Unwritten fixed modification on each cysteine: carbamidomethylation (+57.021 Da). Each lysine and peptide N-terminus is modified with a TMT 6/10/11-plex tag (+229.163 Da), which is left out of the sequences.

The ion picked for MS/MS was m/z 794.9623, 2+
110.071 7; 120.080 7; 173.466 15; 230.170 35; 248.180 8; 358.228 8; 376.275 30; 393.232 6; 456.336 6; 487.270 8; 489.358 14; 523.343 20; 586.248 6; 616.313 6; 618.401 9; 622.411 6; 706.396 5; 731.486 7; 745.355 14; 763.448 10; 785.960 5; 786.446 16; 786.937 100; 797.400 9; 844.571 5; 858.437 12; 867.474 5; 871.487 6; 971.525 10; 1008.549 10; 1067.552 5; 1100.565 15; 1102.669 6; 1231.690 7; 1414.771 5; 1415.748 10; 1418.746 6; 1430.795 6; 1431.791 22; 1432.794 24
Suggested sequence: QEEELLELK
Chance of being right: 99%
Next best: n/a
Modifications: only the fixed ones | Theoretical neutral mass: 1587.9125 Da | Precursor error: -1.6 ppm | Cleavages seen: 8 of 8 | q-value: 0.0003 | Protein: Putative FAD binding protein (CTHT_0047620, G0SAS8) | Position in protein: 378-386 | Protein's organism: Chaetomium thermophilum | Observed mass: 1587.910 Da | Order taken from the database: none
Peak identities:
whole tag 230.170
y1 376.275
precursor-NH3++ 786.446
b7 1100.565
b4 745.355
y2 489.358
b5 858.437
b6 971.525
y3 618.401
b2 487.270
b1 358.228
y4 731.486
y8 1231.690
b3 616.313
precursor-H2O++ 785.960
y5 844.571

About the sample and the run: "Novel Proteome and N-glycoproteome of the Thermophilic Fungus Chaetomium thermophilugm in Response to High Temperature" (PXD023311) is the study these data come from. In terms of species, the sample is from Thermochaetoides thermophila. Experimental condition: strain: CGMCC 3.17990; material: mycelium; medium: CCM medium; time: 3 days growth; temperature: 30, 50 and 55 °C mixed in one TMT set; fraction: 1. Proteolysis was carried out with trypsin. The peptide ions were fragmented by HCD; the mass spectrometer was Q Exactive Plus.